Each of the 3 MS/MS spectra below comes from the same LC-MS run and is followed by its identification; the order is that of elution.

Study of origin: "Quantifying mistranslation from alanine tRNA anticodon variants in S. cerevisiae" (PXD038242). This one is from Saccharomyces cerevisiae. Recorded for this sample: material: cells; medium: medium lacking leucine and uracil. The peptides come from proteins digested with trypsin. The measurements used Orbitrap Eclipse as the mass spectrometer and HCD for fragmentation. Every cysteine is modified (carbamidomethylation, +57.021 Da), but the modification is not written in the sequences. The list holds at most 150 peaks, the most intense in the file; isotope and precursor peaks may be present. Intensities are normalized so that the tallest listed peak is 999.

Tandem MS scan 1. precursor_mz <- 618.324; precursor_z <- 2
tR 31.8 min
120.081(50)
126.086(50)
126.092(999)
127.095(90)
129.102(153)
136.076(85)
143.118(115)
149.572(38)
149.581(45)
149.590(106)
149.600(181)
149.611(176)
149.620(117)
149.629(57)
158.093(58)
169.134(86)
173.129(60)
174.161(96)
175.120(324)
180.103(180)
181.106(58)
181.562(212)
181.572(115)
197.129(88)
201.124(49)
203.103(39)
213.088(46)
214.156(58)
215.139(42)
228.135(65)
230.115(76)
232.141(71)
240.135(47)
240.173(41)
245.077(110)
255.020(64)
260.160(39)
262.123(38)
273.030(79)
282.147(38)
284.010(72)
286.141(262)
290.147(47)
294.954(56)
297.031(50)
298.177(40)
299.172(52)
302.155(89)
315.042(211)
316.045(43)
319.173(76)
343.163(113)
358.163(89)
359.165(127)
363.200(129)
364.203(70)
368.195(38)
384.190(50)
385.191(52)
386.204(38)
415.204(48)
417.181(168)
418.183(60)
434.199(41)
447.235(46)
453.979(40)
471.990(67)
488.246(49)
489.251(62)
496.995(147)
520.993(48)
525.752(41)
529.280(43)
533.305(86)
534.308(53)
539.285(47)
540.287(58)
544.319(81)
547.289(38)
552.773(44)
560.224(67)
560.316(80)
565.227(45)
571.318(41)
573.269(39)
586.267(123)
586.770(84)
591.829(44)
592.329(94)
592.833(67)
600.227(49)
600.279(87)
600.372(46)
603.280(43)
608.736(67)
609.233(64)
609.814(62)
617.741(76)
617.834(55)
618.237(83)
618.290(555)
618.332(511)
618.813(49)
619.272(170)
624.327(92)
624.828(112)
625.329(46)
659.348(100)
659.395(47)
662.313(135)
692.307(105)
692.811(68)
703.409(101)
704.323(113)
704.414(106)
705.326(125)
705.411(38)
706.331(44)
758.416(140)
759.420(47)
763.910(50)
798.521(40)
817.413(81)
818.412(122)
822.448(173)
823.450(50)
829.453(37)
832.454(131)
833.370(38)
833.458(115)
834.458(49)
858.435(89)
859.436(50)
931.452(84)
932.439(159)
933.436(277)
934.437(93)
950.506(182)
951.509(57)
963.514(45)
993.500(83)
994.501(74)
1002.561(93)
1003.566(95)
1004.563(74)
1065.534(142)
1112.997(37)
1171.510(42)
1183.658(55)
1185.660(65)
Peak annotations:
K(ac)-NH3 immonium	126.09
K(ac)-NH3 immonium+i	127.10
Y immonium	136.08
a(1)	143.12
y(1)-NH3	158.09
y(1)	175.12
b(2)	286.14
b(3)	343.16
b(7)-H2O^2	386.20
y(4)	447.24
y(5)	560.32
p-NH3^2	609.81
y(6)	659.40
y(7)	822.45
y(7)+i	823.45
y(9)	950.51
y(9)+i	951.51
y(10)	1065.53
Candidate: K[+42.0106]DGAYVINASR
How sure: 99%

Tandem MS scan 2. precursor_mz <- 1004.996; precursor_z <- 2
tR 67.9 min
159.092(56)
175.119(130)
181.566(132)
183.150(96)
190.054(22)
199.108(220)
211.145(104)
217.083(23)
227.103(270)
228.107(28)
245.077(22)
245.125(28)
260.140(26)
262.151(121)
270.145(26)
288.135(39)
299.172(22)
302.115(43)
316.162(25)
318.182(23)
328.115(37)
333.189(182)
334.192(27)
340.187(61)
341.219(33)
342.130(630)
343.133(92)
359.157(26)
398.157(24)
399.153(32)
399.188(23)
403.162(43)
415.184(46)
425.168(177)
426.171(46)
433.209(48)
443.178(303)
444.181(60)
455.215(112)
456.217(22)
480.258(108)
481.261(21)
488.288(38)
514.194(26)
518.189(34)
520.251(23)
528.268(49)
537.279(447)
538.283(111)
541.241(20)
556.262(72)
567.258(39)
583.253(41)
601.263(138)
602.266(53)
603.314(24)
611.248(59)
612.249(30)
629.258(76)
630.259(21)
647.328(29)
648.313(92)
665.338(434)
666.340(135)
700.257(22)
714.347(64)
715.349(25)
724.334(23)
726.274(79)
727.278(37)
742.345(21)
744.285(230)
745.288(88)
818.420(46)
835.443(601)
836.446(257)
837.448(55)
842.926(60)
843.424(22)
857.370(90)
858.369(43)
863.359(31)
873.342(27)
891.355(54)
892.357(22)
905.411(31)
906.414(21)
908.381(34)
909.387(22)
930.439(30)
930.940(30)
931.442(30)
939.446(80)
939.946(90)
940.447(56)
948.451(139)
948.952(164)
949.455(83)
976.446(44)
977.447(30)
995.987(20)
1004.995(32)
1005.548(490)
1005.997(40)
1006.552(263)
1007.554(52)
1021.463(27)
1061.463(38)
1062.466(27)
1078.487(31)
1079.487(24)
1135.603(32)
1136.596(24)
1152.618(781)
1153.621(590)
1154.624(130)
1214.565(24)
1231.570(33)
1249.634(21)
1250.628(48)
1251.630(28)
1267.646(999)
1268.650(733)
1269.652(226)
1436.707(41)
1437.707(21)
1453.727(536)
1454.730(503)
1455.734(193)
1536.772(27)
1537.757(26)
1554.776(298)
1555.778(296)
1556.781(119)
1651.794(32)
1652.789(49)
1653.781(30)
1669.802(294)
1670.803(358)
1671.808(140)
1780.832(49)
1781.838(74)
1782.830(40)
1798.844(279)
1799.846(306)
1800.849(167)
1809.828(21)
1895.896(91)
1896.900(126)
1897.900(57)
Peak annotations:
W immonium	159.09
y(1)	175.12
a(2)	183.15
PE-CO internal	199.11
b(2)	211.15
DT internal	217.08
PE internal	227.10
PE internal+i	228.11
ED internal	245.08
y(2)-NH3	245.13
TW-CO internal	260.14
y(2)	262.15
TW internal	288.14
K[+42.0106]Q internal	299.17
WD internal	302.12
y(3)-NH3	316.16
FK[+42.0106] internal	318.18
y(3)	333.19
y(3)+i	334.19
b(3)	340.19
K[+42.0106]K[+42.0106] internal	341.22
PED internal	342.13
PED internal+i	343.13
DTW internal	403.16
DFK[+42.0106] internal	433.21
PEDT internal	443.18
PEDT internal+i	444.18
b(4)	455.22
b(4)+i	456.22
y(4)	480.26
y(4)+i	481.26
FK[+42.0106]K[+42.0106] internal	488.29
DTWD internal	518.19
y(5)-NH3	520.25
a(5)	528.27
y(5)	537.28
y(5)+i	538.28
b(5)	556.26
DFK[+42.0106]K[+42.0106] internal	603.31
PEDTW internal	629.26
PEDTW internal+i	630.26
y(6)-H2O	647.33
y(6)-NH3	648.31
y(6)	665.34
y(6)+i	666.34
a(6)	714.35
a(6)+i	715.35
b(6)-H2O	724.33
b(6)	742.35
PEDTWD internal	744.29
PEDTWD internal+i	745.29
y(7)-NH3	818.42
y(7)	835.44
y(7)+i	836.45
y(7)+2i	837.45
b(7)	857.37
b(7)+i	858.37
y(15)-H2O^2	939.45
y(15)-H2O^2+i	939.95
y(15)-H2O^2+2i	940.45
y(15)^2	948.45
y(15)^2+i	948.95
y(15)^2+2i	949.46
p-H2O^2	995.99
p^2	1005.00
y(9)-NH3	1135.60
y(9)-NH3+i	1136.60
y(9)	1152.62
y(9)+i	1153.62
y(9)+2i	1154.62
y(10)-H2O	1249.63
y(10)-NH3	1250.63
y(10)-NH3+i	1251.63
y(10)	1267.65
y(10)+i	1268.65
y(10)+2i	1269.65
y(11)-NH3	1436.71
y(11)-NH3+i	1437.71
y(11)	1453.73
y(11)+i	1454.73
y(11)+2i	1455.73
y(12)-H2O	1536.77
y(12)-NH3	1537.76
y(12)	1554.78
y(12)+i	1555.78
y(12)+2i	1556.78
y(13)-H2O	1651.79
y(13)-H2O+i	1652.79
y(13)-H2O+2i	1653.78
y(13)	1669.80
y(13)+i	1670.80
y(13)+2i	1671.81
y(14)-H2O	1780.83
y(14)-H2O+i	1781.84
y(14)-H2O+2i	1782.83
y(14)	1798.84
y(14)+i	1799.85
y(14)+2i	1800.85
y(15)	1895.90
y(15)+i	1896.90
y(15)+2i	1897.90
Candidate: IPEDTWDFK[+42.0106]K[+42.0106]QGFASR
How sure: 90%

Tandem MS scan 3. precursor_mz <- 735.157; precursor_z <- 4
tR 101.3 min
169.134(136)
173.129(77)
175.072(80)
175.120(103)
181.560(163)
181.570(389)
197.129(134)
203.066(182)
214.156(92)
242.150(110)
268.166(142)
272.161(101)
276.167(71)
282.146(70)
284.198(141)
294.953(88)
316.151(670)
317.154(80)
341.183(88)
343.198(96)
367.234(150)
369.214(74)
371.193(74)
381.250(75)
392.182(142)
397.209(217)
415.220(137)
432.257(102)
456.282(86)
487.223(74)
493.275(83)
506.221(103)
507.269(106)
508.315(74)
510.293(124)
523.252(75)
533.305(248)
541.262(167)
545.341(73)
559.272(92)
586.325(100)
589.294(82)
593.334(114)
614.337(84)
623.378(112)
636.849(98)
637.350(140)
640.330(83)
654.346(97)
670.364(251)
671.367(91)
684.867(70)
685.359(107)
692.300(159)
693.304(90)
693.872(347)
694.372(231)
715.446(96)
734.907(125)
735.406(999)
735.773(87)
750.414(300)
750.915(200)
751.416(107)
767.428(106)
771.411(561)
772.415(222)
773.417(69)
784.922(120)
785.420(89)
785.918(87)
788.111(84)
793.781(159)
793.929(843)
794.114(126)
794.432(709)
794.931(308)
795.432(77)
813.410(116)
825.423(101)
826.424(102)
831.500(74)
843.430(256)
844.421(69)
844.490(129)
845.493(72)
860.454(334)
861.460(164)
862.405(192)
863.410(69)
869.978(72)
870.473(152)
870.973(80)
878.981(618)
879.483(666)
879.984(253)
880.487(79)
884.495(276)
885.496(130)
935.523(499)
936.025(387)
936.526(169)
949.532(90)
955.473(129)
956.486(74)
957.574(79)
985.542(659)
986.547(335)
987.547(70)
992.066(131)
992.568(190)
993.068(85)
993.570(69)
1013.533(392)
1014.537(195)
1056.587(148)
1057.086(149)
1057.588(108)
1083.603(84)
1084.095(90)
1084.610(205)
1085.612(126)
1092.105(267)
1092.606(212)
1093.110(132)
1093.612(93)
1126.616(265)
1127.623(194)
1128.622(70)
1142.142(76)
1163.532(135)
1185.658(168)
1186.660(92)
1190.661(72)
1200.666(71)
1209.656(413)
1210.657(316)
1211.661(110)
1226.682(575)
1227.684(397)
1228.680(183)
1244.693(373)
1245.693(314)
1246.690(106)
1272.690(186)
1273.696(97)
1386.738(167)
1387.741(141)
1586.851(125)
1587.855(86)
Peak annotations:
PV-CO internal	169.13
a(2)	175.07
y(1)	175.12
PV internal	197.13
b(2)	203.07
PVA internal	268.17
K[+42.0106]T internal	272.16
y(2)	276.17
LK[+42.0106] internal	284.20
b(3)	316.15
b(3)+i	317.15
VGSP internal	341.18
b(4)-H2O	397.21
b(4)	415.22
y(8)^2	493.28
PVAEL internal	510.29
y(4)	533.31
b(6)-H2O	541.26
b(6)	559.27
y(15)^3	586.33
y(10)^2	593.33
PVAELL internal	623.38
y(11)^2	636.85
y(11)^2+i	637.35
y(5)	670.36
y(5)+i	671.37
y(12)-H2O^2	684.87
y(12)-NH3^2	685.36
y(12)^2	693.87
y(12)^2+i	694.37
y(13)^2	750.41
y(13)^2+i	750.92
y(13)^2+2i	751.42
b(15)-H2O^2	767.43
y(6)	771.41
y(6)+i	772.42
y(6)+2i	773.42
y(14)-H2O^2	784.92
y(14)-H2O^2+i	785.42
y(14)-H2O^2+2i	785.92
y(21)^3	793.78
y(14)^2	793.93
y(21)^3+i	794.11
y(14)^2+i	794.43
y(14)^2+2i	794.93
y(14)^2+3i	795.43
b(9)	826.42
y(15)-H2O^2	869.98
y(15)-NH3^2	870.47
y(15)-NH3^2+i	870.97
y(15)^2	878.98
y(15)^2+i	879.48
y(15)^2+2i	879.98
y(15)^2+3i	880.49
y(7)	884.50
y(7)+i	885.50
y(16)^2	935.52
y(16)^2+i	936.03
y(16)^2+2i	936.53
b(10)	955.47
y(8)	985.54
y(8)+i	986.55
y(8)+2i	987.55
y(17)^2	992.07
y(17)^2+i	992.57
y(17)^2+2i	993.07
y(17)^2+3i	993.57
y(18)^2	1056.59
y(18)^2+i	1057.09
y(18)^2+2i	1057.59
y(9)	1084.61
y(9)+i	1085.61
y(19)^2	1092.11
y(19)^2+i	1092.61
y(19)^2+2i	1093.11
y(19)^2+3i	1093.61
y(10)	1185.66
y(10)+i	1186.66
y(11)	1272.69
y(11)+i	1273.70
y(12)	1386.74
y(12)+i	1387.74
y(14)	1586.85
y(14)+i	1587.86
Candidate: SDIVGSPVAELLK[+42.0106]SLNSTVTITHSK[+42.0106]TR
How sure: 90%